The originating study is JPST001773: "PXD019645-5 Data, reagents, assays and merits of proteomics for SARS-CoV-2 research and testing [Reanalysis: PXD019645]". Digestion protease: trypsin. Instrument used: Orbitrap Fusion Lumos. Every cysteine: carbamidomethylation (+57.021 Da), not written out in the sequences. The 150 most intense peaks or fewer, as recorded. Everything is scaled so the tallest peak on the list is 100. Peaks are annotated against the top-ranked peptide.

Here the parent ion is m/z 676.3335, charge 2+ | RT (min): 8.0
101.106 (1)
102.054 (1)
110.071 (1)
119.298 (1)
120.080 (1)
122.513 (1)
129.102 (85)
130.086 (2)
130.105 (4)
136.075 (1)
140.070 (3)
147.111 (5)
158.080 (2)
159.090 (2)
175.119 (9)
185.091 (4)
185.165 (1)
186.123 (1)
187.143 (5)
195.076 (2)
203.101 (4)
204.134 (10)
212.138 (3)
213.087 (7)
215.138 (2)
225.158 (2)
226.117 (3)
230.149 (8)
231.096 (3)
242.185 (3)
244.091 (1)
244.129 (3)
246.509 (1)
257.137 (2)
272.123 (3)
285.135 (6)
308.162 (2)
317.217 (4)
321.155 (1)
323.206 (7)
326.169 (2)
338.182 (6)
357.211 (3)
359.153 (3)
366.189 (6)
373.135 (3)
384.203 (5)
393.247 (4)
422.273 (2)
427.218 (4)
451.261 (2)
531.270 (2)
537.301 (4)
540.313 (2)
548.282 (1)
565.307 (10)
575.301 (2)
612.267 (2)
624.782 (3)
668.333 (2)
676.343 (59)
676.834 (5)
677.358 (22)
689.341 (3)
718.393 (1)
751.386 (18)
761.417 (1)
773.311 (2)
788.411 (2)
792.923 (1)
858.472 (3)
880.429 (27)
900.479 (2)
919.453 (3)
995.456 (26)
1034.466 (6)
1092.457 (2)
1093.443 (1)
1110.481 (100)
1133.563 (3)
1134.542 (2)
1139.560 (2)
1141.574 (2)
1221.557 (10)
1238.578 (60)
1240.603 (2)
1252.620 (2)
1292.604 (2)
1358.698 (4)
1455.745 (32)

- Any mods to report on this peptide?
  None to report.

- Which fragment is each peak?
  175.119 y_1 +R, 338.182 y_2 +Y, 451.261 y_3 +I, 565.307 y_4 +N, 751.386 y_5 +W, 880.429 y_6 +E, 995.456 y_7 +D, 1110.481 y_8 +D, 1238.578 y_9 +K, 242.185 b_2 +IK, 357.211 b_3 +D, 321.155 y_2-NH3, 548.282 y_4-NH3, 1221.557 y_9-NH3, 225.158 b_2-NH3, 244.129 int. KD, 359.153 int. KDD, 101.106 immonium K, 102.054 immonium E, 136.075 immonium Y, 159.090 immonium W

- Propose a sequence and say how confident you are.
  IKDDEWNIYR (confident, 99%)
Another precursor seems to contribute: ETITKPPKVDMVNEEIGK, charge 3, m/z 676.69; its peaks: 147.111 y_1, 204.134 y_2, 231.096 b_2, 317.217 y_3, 575.301 y_5, 689.341 y_6, 788.411 y_7, 919.453 y_8, 1358.698 y_12, 1455.745 y_13